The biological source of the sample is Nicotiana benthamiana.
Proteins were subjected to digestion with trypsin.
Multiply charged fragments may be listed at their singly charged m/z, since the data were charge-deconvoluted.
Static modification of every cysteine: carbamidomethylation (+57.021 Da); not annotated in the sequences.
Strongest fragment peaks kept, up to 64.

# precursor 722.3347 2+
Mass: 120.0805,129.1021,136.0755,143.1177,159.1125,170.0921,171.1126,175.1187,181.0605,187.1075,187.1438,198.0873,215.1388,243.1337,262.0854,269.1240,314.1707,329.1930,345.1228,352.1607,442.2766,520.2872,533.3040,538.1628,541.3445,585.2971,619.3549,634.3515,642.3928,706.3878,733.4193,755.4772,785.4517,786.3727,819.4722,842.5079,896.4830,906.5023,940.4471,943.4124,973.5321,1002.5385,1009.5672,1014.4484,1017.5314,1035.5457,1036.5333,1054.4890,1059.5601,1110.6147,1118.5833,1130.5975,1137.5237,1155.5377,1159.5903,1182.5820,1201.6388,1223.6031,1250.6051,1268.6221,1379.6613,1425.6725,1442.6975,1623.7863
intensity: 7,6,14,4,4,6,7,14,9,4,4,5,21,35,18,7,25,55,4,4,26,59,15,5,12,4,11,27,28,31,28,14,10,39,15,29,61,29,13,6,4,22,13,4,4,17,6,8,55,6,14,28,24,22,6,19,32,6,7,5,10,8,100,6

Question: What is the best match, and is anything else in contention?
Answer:
1) NM(ox)M(ox)ESLSVPTFR (confidence 99%)

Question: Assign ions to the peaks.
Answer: 175.1187 y1, 520.2872 y4, 619.3549 y5, 706.3878 y6, 819.4722 y7, 906.5023 y8, 1035.5457 y9, 1182.5820 y10, 262.0854 b2, 538.1628 b4, 1017.5314 y9-H2O, 1118.5833 y10-CH4SO, 198.0873 b2-CH4SO, 345.1228 b3-CH4SO, 120.0805 Imm-F

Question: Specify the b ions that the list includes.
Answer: b2 and b4.